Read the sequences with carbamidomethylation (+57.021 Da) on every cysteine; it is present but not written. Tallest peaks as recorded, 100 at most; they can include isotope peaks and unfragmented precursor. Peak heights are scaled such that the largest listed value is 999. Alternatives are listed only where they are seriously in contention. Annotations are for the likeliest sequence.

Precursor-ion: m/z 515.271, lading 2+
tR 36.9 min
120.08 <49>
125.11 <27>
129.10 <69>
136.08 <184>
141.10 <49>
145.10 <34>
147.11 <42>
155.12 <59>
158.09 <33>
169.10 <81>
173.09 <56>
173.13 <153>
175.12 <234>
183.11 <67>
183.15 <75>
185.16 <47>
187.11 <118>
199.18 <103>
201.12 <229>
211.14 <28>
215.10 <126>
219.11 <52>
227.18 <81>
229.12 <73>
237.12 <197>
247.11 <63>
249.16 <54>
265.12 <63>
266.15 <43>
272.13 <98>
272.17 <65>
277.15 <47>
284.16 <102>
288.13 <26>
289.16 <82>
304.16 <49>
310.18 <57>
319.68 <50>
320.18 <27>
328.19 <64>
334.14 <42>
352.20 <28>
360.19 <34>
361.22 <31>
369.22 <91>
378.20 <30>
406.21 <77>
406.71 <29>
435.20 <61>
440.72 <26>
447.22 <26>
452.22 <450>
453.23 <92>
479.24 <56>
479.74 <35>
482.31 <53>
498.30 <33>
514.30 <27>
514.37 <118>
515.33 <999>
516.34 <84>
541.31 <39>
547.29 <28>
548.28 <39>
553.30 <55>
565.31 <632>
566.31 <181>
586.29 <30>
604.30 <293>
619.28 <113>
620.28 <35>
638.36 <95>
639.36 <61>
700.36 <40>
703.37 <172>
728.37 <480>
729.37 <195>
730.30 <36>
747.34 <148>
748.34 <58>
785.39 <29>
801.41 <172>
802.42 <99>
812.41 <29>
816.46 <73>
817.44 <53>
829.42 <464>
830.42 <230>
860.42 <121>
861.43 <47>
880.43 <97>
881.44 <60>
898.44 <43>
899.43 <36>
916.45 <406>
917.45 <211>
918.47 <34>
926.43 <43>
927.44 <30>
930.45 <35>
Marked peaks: 175.12: y1, 289.16: y2, 452.22: y3, 565.31: y4, 728.37: y5, 829.42: y6, 916.45: y7, 201.12: b2, 158.09: y1-NH3, 272.13: y2-NH3, 435.20: y3-NH3, 548.28: y4-NH3, 406.21: y6-H2O 2+, 898.44: y7-H2O, 183.11: b2-H2O, 284.16: b3-H2O, 447.22: b4-H2O, 173.13: a2, 237.12: int. TY-CO, 247.11: int. TY-H2O, 249.16: int. YL-CO, 265.12: int. TY, 277.15: int. YL, 360.19: int. TYL-H2O, 378.20: int. TYL, 136.08: Imm-Y, 406.71: y6-H2O 2+ isotope, 453.23: y3 isotope, 566.31: y4 isotope, 729.37: y5 isotope, 830.42: y6 isotope, 917.45: y7 isotope
Matches:
1) LSTYLYNR | secure, 99%
Mods: none; Calculated monoisotopic mass: 1028.5291 Da; Explained intensity: 50%; Source protein: Intercellular adhesion molecule 1 (ICAM1, P05362); Protein positions: 498-505

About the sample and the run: Sample: Homo sapiens. How were the ions fragmented? By HCD.